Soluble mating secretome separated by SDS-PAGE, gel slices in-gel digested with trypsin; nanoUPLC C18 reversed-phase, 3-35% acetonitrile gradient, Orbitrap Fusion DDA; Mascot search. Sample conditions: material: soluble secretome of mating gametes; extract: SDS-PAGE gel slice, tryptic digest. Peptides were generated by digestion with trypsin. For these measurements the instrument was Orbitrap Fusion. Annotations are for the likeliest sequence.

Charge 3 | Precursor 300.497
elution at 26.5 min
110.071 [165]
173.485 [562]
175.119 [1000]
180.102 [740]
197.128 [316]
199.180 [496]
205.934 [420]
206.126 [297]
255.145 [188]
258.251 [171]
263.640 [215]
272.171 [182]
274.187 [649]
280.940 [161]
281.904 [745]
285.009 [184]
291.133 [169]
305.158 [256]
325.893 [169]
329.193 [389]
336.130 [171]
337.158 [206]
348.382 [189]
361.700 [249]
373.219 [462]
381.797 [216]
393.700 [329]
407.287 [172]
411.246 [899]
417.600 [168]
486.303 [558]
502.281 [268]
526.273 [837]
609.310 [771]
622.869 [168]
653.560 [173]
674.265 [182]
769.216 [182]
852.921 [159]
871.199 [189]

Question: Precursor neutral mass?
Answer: By the relation M = (m/z − 1.00728) × 3, M is 898.469 Da.

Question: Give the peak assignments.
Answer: 175.119 y1, 274.187 y2, 411.246 y3, 206.126 y3++, 526.273 y4, 263.640 y4++, 337.158 y5++, 393.700 y6++, 609.310 y5-CH4SO, 305.158 y5-CH4SO++, 361.700 y6-CH4SO++, 199.180 a2, 110.071 imm H

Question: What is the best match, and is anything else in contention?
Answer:
  LLM(+15.99)DHVR: almost certain, 99%

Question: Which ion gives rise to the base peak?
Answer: You are looking at y1 at m/z 175.119, which corresponds to the last residue (R), charge 1+.

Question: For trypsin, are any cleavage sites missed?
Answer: No, none.

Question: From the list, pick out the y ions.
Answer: y1, y2, y3, y4, y5 and y6.